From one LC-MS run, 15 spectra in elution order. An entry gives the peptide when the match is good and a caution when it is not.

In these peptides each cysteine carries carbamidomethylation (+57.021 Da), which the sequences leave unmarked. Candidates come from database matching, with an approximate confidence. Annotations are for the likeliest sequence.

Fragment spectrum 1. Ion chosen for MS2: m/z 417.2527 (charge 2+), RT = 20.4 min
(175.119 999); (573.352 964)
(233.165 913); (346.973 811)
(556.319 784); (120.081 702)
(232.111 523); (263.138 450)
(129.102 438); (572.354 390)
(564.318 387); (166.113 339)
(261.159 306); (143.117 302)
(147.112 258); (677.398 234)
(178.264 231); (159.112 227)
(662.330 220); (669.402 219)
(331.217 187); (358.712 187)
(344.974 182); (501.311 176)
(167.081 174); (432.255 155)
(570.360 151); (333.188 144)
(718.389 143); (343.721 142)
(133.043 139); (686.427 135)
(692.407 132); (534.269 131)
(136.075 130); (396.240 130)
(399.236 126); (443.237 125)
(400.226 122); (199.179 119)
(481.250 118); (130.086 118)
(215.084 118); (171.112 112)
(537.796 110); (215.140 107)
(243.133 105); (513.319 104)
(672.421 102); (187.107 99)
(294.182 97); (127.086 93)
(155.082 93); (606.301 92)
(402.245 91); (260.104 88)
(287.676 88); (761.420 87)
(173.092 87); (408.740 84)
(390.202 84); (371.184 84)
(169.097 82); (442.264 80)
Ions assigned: none made
Interpretation: no reliable match
Neutral mass: 832.491 Da

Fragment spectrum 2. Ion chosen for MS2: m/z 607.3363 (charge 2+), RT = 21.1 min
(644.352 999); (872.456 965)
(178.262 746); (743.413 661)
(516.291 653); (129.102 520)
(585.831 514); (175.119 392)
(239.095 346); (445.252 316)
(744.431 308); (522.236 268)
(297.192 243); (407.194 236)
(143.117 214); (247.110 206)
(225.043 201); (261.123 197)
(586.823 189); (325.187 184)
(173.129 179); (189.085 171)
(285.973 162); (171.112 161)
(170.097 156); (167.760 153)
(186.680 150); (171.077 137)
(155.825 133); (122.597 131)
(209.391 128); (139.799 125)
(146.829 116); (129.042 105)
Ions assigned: none made
Interpretation: unidentified
Neutral mass: 1212.658 Da

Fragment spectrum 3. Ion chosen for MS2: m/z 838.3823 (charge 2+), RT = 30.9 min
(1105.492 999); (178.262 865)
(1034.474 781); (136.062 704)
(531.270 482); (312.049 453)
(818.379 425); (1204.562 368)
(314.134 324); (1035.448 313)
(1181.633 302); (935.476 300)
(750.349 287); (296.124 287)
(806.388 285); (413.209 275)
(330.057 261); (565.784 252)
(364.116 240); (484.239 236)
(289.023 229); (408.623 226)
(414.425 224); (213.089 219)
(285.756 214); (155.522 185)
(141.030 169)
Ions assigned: 531.270 [y4]; 818.379 [y7]; 1105.492 [y10]; 1204.562 [y11]; 750.349 [y14-H2O 2+]; 296.124 [int. PDT-H2O]; 314.134 [int. PDT]; 484.239 [int. PDTVA]
Interpretation: SAPDTVASESAEPVCR
Certainty: 90%
Formula: C67H110N20O28S
Monoisotopic mass: 1674.7519 Da
Precursor mass error: -1.1 ppm
Explained intensity: 34%
From protein: Ubiquitin carboxyl-terminal hydrolase 16 (Usp16, Q99LG0)
Neutral mass: 1674.750 Da
Order taken from the database: S1-T5, A7-E9, S10-E12, P13-R16

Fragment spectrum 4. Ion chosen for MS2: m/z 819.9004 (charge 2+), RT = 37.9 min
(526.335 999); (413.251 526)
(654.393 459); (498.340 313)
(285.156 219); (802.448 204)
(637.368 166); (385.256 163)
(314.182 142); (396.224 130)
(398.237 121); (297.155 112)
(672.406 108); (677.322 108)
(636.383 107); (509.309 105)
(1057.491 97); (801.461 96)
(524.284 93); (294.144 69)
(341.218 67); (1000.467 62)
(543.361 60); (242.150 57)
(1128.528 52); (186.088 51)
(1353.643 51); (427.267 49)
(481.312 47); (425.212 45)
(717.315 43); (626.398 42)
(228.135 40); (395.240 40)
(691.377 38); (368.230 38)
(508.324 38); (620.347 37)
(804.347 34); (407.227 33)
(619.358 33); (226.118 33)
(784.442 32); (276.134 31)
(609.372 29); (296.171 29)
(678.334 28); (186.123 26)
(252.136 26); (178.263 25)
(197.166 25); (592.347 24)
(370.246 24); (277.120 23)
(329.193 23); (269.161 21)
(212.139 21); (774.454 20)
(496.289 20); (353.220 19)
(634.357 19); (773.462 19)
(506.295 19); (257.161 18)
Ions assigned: none made
Interpretation: no peptide assigned
Neutral mass: 1637.786 Da
Several fragments fit a peptide of similar m/z: VGQPGAAGPVSPMCPGR, charge 2, m/z 819.40; its peaks: 285.156 [b3]; 329.193 [y3]; 717.315 [y6]; 804.347 [y7]; 1000.467 [y9]; 1057.491 [y10]; 1128.528 [y11]; 1353.643 [y14]

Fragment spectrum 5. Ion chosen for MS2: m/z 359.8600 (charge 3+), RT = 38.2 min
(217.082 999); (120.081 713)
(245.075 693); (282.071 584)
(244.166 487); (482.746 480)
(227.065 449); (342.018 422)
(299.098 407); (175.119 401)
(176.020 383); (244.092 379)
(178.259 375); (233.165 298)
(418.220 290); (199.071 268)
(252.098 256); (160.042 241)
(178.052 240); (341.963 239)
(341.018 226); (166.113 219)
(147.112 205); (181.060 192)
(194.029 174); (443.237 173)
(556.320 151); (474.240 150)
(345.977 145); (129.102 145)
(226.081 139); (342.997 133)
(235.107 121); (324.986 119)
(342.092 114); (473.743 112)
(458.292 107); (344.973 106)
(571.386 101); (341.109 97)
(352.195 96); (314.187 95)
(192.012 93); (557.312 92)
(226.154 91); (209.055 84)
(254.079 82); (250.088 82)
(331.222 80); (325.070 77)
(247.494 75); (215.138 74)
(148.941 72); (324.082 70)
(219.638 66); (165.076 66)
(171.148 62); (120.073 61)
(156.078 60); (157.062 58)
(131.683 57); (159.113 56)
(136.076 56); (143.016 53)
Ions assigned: none made
Interpretation: unassigned
Neutral mass: 1076.558 Da

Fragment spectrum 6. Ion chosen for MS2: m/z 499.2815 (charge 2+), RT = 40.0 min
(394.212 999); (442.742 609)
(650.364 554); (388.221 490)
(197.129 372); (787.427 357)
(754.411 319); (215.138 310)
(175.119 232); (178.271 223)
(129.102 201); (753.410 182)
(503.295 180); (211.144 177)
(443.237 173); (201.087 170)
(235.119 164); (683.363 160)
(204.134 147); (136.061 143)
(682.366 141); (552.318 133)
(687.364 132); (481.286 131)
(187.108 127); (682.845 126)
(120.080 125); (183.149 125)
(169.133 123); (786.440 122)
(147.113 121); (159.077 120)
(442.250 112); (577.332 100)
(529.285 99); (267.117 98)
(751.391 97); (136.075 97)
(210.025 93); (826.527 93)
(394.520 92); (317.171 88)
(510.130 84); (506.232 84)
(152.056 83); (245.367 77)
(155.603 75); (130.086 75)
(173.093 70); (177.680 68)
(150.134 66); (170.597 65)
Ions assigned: 175.119 [y1]; 503.295 [y4]; 650.364 [y5]; 787.427 [y6]; 394.212 [y6 2+]; 442.742 [y7 2+]; 211.144 [b2]; 317.171 [y5-NH3 2+]; 183.149 [a2]; 120.080 [immonium F]
Interpretation: LPHFQLSR
Certainty: 85%
Runners-up: none of these, probability 15%
Formula: C46H72N14O11
Monoisotopic mass: 996.5505 Da
Precursor mass error: -2.1 ppm
Explained intensity: 37%
From protein: Transmembrane protein 33 (Tmem33, Q9CR67)
Neutral mass: 996.548 Da
Order taken from the database: Q5-S7

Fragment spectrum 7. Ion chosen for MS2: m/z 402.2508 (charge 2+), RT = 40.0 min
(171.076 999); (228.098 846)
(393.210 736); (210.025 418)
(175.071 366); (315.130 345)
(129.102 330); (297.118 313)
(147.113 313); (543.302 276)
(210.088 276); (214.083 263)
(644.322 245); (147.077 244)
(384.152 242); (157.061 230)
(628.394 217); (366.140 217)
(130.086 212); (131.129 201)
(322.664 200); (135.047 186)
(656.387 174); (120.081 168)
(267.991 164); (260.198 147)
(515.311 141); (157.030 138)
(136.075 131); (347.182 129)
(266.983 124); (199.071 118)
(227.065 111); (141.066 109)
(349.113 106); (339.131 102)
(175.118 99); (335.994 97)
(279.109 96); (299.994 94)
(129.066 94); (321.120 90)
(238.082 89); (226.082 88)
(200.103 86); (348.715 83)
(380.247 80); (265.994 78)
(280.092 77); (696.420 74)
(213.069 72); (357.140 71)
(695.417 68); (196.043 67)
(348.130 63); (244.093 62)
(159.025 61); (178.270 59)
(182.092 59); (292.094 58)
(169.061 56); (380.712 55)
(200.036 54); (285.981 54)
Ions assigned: none made
Interpretation: no confident match
Neutral mass: 802.487 Da

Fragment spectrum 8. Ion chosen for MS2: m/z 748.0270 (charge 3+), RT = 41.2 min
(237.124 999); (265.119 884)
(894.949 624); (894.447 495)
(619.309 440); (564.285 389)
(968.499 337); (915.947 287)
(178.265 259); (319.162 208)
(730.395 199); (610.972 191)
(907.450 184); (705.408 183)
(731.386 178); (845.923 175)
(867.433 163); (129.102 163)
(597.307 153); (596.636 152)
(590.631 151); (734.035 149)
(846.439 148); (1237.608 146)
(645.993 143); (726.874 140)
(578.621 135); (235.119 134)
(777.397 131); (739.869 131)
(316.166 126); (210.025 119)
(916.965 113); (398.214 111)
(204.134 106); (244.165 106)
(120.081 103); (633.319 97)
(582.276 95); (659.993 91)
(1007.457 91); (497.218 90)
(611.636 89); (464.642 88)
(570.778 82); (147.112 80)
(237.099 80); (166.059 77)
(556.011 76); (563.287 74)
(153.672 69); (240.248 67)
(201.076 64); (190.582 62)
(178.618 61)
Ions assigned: none made
Interpretation: no confident match
Neutral mass: 2241.059 Da

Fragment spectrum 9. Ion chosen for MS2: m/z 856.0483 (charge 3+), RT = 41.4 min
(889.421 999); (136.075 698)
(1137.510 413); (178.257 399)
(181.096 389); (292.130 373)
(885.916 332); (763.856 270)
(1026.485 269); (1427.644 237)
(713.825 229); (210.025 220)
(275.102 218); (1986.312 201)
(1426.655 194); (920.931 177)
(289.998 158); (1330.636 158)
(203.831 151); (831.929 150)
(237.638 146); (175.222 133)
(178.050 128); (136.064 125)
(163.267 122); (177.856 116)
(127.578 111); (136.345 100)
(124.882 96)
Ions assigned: none made
Interpretation: none found
Neutral mass: 2565.123 Da

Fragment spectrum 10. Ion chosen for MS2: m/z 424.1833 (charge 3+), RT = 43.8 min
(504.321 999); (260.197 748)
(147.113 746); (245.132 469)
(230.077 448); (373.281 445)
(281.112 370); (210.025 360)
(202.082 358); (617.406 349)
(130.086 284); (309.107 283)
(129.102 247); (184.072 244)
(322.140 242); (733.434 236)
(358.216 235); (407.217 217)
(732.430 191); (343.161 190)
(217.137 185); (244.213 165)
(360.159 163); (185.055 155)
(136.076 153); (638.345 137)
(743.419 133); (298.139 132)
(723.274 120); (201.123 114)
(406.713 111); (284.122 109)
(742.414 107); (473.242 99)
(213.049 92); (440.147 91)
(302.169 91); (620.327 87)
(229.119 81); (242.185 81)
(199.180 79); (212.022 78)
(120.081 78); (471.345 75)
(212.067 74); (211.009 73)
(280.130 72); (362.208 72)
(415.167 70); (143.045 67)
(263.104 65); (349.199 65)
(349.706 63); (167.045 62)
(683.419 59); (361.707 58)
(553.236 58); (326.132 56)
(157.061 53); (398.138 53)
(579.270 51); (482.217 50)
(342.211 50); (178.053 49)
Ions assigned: none made
Interpretation: unknown
Neutral mass: 1269.528 Da
Several fragments fit a peptide of similar m/z: NDLMLIK, charge 2, m/z 423.74; its peaks: 147.113 [y1]; 230.077 [b2]; 260.197 [y2]; 343.161 [b3]; 373.281 [y3]; 504.321 [y4]; 617.406 [y5]; 732.430 [y6]

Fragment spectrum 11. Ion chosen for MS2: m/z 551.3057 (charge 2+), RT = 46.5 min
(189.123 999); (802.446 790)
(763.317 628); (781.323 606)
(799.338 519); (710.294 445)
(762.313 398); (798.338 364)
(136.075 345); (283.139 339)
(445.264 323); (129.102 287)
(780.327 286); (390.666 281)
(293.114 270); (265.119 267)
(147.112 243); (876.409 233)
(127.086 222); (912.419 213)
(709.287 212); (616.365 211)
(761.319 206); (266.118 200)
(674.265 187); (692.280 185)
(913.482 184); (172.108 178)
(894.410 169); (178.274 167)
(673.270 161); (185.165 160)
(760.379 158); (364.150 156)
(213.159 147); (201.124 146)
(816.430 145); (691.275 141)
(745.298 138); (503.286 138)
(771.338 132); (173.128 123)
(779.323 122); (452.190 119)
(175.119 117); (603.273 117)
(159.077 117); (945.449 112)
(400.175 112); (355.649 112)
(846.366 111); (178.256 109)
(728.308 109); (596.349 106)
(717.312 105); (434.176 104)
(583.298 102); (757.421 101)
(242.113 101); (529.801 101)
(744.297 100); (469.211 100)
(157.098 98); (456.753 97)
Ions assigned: none made
Interpretation: unidentified
Neutral mass: 1100.597 Da

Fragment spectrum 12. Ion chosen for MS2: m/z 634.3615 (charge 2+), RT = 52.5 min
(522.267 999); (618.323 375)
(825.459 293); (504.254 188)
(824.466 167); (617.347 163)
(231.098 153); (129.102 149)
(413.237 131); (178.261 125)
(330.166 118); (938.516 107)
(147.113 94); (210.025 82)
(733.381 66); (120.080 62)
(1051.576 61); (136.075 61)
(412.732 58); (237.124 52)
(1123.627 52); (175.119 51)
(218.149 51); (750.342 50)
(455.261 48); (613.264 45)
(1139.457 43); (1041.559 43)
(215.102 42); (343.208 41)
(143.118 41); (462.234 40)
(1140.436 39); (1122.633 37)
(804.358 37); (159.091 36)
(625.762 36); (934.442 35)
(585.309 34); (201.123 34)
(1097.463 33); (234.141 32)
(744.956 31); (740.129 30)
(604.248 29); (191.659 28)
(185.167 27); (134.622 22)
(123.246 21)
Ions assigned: none made
Interpretation: no confident match
Neutral mass: 1266.708 Da

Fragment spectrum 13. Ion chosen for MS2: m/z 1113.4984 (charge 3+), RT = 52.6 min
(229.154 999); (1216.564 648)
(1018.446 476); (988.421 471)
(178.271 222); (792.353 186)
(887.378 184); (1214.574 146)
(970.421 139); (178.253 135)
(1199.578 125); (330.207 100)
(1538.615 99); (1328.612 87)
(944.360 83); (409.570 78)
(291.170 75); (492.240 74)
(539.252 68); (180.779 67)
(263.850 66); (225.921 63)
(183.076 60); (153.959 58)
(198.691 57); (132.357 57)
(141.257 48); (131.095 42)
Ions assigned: 229.154 [y2]; 330.207 [y3]; 1216.564 [y11]; 492.240 [b4]; 792.353 [b7]; 1018.446 [b9]; 1214.574 [b11]; 1328.612 [b12]
Interpretation: KFTDEGNPEPVNNNGYSCVPSDEKNSETPL
Certainty: 90%
Formula: C140H212N38O55S
Monoisotopic mass: 3337.4681 Da
Precursor mass error: +1.6 ppm
Explained intensity: 55%
From protein: Solute carrier organic anion transporter family member 1B2 (Slco1b2, Q9JJL3)
Neutral mass: 3337.473 Da
Order taken from the database: K1-D4, E5-N7, P8-E9, P10-V11, N13-V19, P20-E27, P29-L30

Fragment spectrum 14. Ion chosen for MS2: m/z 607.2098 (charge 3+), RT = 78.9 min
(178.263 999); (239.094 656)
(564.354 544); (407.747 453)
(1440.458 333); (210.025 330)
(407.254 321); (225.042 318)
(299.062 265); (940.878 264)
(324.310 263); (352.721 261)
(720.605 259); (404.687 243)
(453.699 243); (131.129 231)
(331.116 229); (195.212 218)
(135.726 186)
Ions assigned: none made
Interpretation: none found
Neutral mass: 1818.608 Da

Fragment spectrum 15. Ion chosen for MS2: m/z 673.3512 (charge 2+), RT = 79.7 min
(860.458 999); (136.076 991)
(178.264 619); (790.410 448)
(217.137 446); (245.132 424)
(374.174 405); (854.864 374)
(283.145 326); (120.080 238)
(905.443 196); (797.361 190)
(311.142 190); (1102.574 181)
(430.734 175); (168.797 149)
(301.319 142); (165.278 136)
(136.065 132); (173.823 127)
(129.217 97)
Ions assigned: none made
Interpretation: unassigned
Neutral mass: 1344.688 Da

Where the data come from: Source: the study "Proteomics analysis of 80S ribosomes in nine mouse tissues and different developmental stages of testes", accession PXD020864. The biological material was derived from Mus musculus. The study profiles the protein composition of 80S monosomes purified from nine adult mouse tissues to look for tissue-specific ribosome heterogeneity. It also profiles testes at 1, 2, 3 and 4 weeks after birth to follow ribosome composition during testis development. Conditions of this sample: material: liver; time: adult; extract: 80S ribosome (monosome) proteins. Enzyme: trypsin. Instrument and fragmentation method: Orbitrap Fusion Lumos, HCD.